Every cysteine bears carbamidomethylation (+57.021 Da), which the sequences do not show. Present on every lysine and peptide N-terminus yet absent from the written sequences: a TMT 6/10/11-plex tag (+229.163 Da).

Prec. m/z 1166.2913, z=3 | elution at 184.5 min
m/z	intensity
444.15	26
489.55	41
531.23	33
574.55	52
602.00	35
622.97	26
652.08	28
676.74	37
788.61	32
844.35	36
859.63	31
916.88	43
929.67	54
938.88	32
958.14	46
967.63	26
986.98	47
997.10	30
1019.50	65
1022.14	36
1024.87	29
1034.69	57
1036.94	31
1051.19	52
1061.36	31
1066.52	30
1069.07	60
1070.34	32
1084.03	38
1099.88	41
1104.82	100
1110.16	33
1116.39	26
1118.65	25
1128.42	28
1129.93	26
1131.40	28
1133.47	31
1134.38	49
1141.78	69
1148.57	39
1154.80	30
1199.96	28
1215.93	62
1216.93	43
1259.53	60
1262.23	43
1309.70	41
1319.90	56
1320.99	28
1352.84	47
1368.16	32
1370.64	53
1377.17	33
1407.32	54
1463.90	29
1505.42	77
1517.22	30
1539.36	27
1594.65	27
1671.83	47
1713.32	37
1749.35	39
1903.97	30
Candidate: GVVADAFETSVAQALVDLEHGPSDLAADLK - 90%
Calculated monoisotopic mass: 3495.8503 Da
Precursor mass error: +0.5 ppm
Matched intensity: 19%
Bonds covered: 7 of 29
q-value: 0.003
Protein: 40S ribosomal protein S7 (PAPYR_4824, A0ABQ8UJ93)
Location: 13-42
Stretches of unproven order: G1-A12, A14-E19, G21-S23, L25-D28, L29-K30
Ions assigned:
y2 489.55
y6 859.63
y10 1215.93
y11 1352.84
y17^2 997.10
y18^2 1061.36
b20^2 1141.78
b23^2 1262.23
b24^2 1319.90
y12-H2O 1463.90
y10 iso1 1216.93

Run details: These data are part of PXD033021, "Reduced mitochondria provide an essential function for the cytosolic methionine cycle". Taxon: Paratrimastix pyriformis. Conditions of this sample: material: cells; tmt channels: differential centrifugation subcellular fractions (LOPIT). Digestion protease: trypsin. MS/MS on Orbitrap Fusion, fragmentation by CID. Fragment masses are of low resolution, good to about 0.5 m/z.